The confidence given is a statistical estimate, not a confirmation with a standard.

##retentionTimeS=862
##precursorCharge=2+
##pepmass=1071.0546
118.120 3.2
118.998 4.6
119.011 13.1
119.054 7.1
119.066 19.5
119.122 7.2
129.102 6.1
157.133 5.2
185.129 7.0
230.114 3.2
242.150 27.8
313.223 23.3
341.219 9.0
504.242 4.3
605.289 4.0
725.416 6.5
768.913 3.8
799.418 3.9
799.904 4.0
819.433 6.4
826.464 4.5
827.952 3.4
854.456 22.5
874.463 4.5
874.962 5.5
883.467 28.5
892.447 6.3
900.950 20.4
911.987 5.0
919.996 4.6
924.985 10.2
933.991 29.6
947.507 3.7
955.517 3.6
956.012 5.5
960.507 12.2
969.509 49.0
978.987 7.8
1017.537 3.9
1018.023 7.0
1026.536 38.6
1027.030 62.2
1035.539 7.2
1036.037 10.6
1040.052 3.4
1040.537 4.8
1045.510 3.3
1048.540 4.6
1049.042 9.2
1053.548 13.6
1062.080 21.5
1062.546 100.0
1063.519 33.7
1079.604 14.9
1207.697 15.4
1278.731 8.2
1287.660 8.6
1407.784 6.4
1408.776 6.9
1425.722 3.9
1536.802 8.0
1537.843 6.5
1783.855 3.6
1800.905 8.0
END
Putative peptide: ALGVPMREPKKAEETQTANA
Match confidence: confident
Mods: none
Chemical formula: C90H153N27O31S
Calculated monoisotopic mass: 2140.0947 Da
Precursor mass error: -0.0 ppm
Bond coverage: 16 of 19
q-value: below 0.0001
Source protein: Large ribosomal subunit protein uL5 (rplE, B2UQM3)
Protein positions: 174-193
Organism: Akkermansia muciniphila
Observed mass: 2140.095 Da
Labelled peaks:
m/z 157.13: a2
m/z 185.13: b2
m/z 230.11: internal TQ
m/z 242.15: b3
m/z 313.22: a4
m/z 341.22: b4
m/z 504.24: y5
m/z 605.29: y6
m/z 725.42: b7
m/z 768.91: b14++
m/z 819.43: b15++
m/z 826.46: a8
m/z 854.46: b8
m/z 874.46: b16-H2O++
m/z 874.96: b16-NH3++
m/z 883.47: b16++
m/z 892.45: y16-NH3++
m/z 900.95: y16++
m/z 924.99: b17-H2O++
m/z 933.99: b17++
m/z 960.51: b18-H2O++
m/z 969.51: b18++
m/z 978.99: y18++
m/z 1017.54: b19-H2O++
m/z 1018.02: b19-NH3++
m/z 1026.54: b19++
m/z 1027.03: y19-NH3++
m/z 1035.54: y19++
m/z 1036.04: y19++ isotope
m/z 1062.55: p-NH3++
m/z 1079.60: b10
m/z 1207.70: b11
m/z 1278.73: b12
m/z 1287.66: y12
m/z 1407.78: b13
m/z 1408.78: b13 isotope
m/z 1783.86: y16-NH3
m/z 1800.91: y16

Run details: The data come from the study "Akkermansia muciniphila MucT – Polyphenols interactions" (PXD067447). Organism: Akkermansia muciniphila ATCC BAA-835. Sample conditions: strain: MucT (ATCC BAA-835); material: cells; medium: basal medium; treatment: vehicle control; time: 21 h. The peptides come from proteins digested with trypsin. Fragment spectra were generated by HCD and measured on Orbitrap Exploris 480.